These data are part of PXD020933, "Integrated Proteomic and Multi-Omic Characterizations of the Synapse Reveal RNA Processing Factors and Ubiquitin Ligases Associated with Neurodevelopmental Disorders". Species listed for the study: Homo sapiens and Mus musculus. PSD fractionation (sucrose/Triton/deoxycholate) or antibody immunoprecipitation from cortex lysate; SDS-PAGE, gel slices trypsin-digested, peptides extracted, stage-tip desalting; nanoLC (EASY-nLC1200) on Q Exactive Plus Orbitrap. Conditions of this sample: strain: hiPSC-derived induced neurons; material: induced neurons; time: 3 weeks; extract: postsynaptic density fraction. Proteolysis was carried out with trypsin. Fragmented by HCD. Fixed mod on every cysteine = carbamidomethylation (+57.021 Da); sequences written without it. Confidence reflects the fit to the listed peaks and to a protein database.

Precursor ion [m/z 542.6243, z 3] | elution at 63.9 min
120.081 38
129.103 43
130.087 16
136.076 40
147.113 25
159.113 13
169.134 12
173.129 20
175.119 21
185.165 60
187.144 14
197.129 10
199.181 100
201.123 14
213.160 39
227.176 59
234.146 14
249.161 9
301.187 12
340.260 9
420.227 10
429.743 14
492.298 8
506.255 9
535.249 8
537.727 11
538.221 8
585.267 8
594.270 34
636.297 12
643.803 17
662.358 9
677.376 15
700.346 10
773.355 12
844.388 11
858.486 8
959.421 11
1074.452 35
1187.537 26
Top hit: ILLVIDDAHTDWSK
Match confidence: confident
Competing matches: none in contention
Modifications: none
Calculated mass: 1624.8461 Da
Precursor error: +3.1 ppm
Intensity explained: 68%
Bond coverage: 12 of 13
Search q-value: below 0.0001
Residues the ladder does not order: none
Identified fragments: 147.11 (y_1 +K), 234.15 (y_2 +S), 420.23 (y_3 +W), 535.25 (y_4 +D), 636.30 (y_5 +T), 773.36 (y_6 +H), 844.39 (y_7 +A), 959.42 (y_8 +D), 1074.45 (y_9 +D), 537.73 (y_9²⁺), 1187.54 (y_10 +I), 594.27 (y_10²⁺), 643.80 (y_11²⁺ +V), 700.35 (y_12²⁺ +L), 227.18 (b_2 +IL), 340.26 (b_3 +L), 129.10 (y_1-H2O), 130.09 (y_1-NH3), 585.27 (y_10-H2O²⁺), 199.18 (a_2), 185.17 (internal LV-CO), 213.16 (internal LV)